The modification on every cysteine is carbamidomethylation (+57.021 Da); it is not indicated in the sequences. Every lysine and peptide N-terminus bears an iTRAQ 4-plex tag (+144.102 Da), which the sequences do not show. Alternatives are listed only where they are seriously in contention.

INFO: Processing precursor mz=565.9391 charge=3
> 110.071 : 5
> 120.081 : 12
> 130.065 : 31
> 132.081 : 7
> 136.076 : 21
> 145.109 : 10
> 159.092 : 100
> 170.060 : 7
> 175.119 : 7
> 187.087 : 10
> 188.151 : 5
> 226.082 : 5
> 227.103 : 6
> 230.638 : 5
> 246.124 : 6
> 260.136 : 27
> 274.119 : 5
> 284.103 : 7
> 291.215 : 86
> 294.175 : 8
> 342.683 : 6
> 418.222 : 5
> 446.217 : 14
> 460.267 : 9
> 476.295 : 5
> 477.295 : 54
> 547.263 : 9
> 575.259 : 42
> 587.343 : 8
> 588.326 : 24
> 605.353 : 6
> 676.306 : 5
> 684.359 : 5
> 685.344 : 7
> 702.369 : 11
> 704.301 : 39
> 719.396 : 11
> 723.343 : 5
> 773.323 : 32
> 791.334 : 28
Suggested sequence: DWEESWNQWK
Confidence: 99%
Modified residues: only the fixed ones
Calculated monoisotopic mass: 1694.7933 Da
Mass error: +1.3 ppm
Intensity explained: 77%
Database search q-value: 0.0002
Protein match: Dynein axonemal heavy chain 2 (Dnah2, P0C6F1)
Protein positions: 1274-1283
Peaks accounted for: Imm-W at 159.092, y1 at 291.215, y2 at 477.295, b3 at 575.259, b4 at 704.301, b5-H2O at 773.323, b5 at 791.334, b1 at 260.136, y3-NH3 at 588.326, b2 at 446.217, y4 at 719.396, y4-NH3 at 702.369, tag ion at 145.109, a3 at 547.263, y2-NH3 at 460.267, y3-H2O at 587.343, y3 at 605.353, SW-CO internal at 246.124, a4 at 676.306, a2 at 418.222, SW internal at 274.119, y2-NH3++ at 230.638

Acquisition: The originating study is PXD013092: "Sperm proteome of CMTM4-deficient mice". The sample was sourced from Mus musculus. For digestion, trypsin was used. Instrument = Q Exactive.